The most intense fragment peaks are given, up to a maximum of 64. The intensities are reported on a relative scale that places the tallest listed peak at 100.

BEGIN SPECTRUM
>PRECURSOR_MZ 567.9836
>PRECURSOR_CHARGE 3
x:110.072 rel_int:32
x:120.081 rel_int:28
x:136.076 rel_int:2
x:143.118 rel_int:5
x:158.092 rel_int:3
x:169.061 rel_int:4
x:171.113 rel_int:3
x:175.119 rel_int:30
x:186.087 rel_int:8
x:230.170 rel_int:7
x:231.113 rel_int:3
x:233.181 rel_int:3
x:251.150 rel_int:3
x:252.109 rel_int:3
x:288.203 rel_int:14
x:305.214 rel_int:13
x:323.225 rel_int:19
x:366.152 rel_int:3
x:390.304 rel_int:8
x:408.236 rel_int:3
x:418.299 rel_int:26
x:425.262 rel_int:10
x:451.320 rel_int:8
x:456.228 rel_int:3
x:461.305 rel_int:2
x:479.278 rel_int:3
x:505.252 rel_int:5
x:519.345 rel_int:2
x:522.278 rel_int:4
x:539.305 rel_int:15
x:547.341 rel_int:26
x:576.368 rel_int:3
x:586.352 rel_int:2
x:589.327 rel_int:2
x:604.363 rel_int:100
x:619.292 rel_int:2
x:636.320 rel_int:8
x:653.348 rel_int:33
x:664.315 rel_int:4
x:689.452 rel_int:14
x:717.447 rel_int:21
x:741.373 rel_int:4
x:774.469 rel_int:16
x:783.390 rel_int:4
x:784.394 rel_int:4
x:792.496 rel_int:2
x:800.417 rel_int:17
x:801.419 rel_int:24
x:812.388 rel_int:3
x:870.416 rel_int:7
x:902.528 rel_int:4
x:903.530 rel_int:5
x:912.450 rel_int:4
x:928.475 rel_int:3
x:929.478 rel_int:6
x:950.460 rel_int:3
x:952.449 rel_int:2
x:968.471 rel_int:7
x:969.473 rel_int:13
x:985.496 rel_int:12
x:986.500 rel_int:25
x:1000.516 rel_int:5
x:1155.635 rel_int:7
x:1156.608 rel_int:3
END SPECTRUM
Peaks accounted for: {"110.072": "H immonium", "120.081": "F immonium", "143.118": "int(GI-CO)", "158.092": "y1-NH3", "171.113": "int(GI)", "175.119": "y1", "186.087": "int(GQ)", "251.150": "int(HI)", "252.109": "int(NH)", "288.203": "y2", "305.214": "intact tag", "366.152": "int(NNH)", "390.304": "a1", "408.236": "y3-NH3", "418.299": "b1", "425.262": "y3", "456.228": "y7-NH3(2+)", "519.345": "a2", "522.278": "y4-NH3", "539.305": "y4", "547.341": "b2", "576.368": "a3", "586.352": "b3-H2O", "604.363": "b3", "636.320": "y5-NH3", "653.348": "y5", "689.452": "a4", "717.447": "b4", "774.469": "b5", "783.390": "y6-NH3", "800.417": "y6", "902.528": "b6", "928.475": "y7", "968.471": "y8-NH3", "985.496": "y8"}
ID: (tmtpro)-LEGIGQFNNHIR
Chance of being right: 99%
Molecular formula: C69[13C]7H121N21[15N]2O21
Error: +0.4 ppm
Intensity explained: 73%
Backbone bonds with an ion: 11 of 11
Organism: Python bivittatus
Neutral mass: 1700.929 Da
Residues whose order the peaks leave open: none

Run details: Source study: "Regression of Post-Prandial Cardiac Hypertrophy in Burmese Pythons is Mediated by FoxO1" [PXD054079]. The sample was obtained from Python bivittatus. The sample: material: heart ventricle tissue; mixed: pooled feeding timepoints (TMT multiplex). Enzyme: trypsin. The spectra were recorded on Q Exactive HF-X. Processing: isotope clusters collapsed and converted to charge 1; other peaks left as measured.